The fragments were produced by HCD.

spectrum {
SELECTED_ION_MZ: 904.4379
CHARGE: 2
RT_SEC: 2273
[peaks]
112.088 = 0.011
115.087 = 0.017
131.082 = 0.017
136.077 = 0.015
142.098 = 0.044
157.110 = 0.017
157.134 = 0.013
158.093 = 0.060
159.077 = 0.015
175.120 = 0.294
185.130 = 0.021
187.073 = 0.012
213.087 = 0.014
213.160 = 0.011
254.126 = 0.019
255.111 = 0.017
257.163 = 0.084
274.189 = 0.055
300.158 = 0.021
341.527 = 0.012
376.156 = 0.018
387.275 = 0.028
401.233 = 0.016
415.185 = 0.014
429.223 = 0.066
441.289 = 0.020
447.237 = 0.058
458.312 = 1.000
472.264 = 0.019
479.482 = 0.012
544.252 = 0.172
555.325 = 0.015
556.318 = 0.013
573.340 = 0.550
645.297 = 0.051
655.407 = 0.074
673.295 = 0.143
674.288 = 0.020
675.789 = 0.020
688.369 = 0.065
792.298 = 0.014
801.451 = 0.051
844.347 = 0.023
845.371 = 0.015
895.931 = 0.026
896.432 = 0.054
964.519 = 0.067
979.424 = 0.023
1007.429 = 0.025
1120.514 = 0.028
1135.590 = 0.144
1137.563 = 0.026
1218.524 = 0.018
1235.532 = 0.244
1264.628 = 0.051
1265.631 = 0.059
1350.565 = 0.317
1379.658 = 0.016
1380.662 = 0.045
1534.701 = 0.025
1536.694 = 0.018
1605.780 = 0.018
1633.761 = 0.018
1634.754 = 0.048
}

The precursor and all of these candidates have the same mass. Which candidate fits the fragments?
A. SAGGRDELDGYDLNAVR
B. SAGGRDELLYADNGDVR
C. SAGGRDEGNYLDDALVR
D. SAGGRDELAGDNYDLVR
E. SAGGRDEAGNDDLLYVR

It is C, SAGGRDEGNYLDDALVR.

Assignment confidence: very high, 99%
Ions assigned: 112.09 Imm-R-NH3 | 131.08 a2 | 136.08 Imm-Y | 157.11 y1-H2O | 157.13 AL-CO internal | 158.09 y1-NH3 | 159.08 b2 | 175.12 y1 | 185.13 AL internal | 187.07 EG internal | 213.16 LV internal | 255.11 b4-H2O | 257.16 y2-NH3 | 274.19 y2 | 300.16 DAL internal | 387.28 y3 | 415.19 LDDA internal | 429.22 b5 | 441.29 y4-NH3 | 458.31 y4 | 544.25 b6 | 555.33 y5-H2O | 556.32 y5-NH3 | 573.34 y5 | 645.30 a7 | 673.30 b7 | 675.79 b13^2 | 688.37 y6 | 801.45 y7 | 895.93 precursor-NH3^2 | 896.43 precursor-NH3^2 13C | 964.52 y8 | 1007.43 b10 | 1120.51 b11 | 1135.59 y10 | 1218.52 b12-NH3 | 1235.53 b12 | 1264.63 y11 | 1265.63 y11 13C | 1350.57 b13 | 1379.66 y12 | 1534.70 b15 | 1633.76 b16